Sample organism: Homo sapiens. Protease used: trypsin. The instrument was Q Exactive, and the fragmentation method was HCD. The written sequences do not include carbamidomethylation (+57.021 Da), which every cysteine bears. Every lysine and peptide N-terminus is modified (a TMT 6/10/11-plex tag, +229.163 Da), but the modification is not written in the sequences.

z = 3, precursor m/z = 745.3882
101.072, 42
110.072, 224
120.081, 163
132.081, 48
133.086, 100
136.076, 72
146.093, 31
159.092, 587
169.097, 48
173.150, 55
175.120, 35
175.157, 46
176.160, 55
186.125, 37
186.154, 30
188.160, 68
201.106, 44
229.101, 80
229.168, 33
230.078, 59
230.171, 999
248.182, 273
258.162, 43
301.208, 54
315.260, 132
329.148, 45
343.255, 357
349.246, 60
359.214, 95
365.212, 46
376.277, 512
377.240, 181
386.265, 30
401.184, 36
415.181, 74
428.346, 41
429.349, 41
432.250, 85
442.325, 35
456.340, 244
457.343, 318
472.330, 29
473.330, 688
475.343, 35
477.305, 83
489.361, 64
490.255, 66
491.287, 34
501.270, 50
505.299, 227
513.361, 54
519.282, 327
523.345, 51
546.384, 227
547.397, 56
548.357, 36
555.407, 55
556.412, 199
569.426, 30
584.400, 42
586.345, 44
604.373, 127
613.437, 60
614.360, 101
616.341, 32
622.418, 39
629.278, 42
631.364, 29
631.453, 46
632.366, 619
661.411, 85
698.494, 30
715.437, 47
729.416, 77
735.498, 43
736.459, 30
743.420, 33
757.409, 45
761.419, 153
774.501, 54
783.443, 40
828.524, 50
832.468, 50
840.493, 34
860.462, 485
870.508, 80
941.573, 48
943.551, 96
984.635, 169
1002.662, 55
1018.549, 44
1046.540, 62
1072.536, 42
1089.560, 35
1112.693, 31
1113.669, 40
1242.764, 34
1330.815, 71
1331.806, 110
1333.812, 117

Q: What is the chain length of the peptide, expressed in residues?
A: 15 residues in total.

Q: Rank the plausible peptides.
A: AMSIPMWVDNVQCPK
Confidence in the match: 90%

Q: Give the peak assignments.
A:
ion	m/z
imm. Q	101.072
imm. W	159.092
tag ion	230.171
b1	301.208
int VDN	329.148
y1	376.277
int WVD	401.184
int PMW	415.181
b2	432.250
y2	473.330
a3	491.287
b3-H2O	501.270
b3	519.282
a4	604.373
b4-H2O	614.360
y3-NH3	616.341
int PMWVD	629.278
b4	632.366
b5	729.416
y4	761.419
a6	832.468
b6	860.462
a7	1018.549
b7	1046.540
y7-NH3	1072.536
y7	1089.560

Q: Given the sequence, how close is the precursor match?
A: theoretical_mz=745.3894; error=-1.6 ppm.

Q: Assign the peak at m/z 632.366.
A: The ion observed at m/z 632.366 is b4. It represents the first 4 residues (AMSI), charge 1+.

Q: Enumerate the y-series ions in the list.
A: y1, y2, y4 and y7.